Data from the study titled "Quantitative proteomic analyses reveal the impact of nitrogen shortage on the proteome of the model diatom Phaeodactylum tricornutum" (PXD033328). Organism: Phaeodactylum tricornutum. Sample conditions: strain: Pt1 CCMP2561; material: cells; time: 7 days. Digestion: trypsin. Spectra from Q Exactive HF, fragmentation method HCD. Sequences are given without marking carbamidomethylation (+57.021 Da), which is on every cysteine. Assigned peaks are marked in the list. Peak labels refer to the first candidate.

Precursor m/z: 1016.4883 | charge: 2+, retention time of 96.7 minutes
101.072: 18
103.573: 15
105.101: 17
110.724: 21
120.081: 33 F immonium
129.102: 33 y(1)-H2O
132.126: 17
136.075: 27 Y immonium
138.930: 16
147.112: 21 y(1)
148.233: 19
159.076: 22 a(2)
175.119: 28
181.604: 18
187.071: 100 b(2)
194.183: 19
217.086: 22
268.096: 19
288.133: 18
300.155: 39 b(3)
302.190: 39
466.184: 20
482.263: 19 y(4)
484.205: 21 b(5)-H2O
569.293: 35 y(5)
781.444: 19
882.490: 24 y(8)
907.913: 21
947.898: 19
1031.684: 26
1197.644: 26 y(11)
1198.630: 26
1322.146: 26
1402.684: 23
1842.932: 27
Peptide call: DALDSEGFTDVSILSYTAK
ID confidence: 90%
Calculated mass: 2030.9684 Da
Explained intensity: 45%
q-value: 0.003
Source protein: Delta-aminolevulinic acid dehydratase (PTTT1_LOCUS27502, A0A8J9TEJ3)
Position in protein: 9-27
Species: Phaeodactylum tricornutum
Measured neutral mass: 2030.962 Da